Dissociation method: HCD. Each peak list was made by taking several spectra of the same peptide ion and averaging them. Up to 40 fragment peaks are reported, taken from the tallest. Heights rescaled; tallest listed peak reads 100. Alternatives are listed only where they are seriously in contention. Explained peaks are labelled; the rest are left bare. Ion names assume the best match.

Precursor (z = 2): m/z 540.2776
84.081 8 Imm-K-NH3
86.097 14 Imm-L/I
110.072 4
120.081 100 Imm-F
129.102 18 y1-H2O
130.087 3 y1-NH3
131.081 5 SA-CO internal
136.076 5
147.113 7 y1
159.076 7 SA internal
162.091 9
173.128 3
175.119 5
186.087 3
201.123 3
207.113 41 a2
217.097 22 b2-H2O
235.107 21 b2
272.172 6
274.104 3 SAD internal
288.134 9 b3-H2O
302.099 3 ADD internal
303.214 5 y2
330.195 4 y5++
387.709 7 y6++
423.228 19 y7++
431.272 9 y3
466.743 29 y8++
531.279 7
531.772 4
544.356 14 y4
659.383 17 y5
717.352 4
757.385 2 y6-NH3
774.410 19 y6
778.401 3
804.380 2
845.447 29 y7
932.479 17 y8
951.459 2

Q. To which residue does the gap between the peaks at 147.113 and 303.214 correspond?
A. The interval measures 156.101 and matches arginine (R), residue mass 156.101.

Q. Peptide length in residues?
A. Number of residues: 9.

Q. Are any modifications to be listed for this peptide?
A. The answer is no.

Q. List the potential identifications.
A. FSADDIQRK
Estimated probability: 99%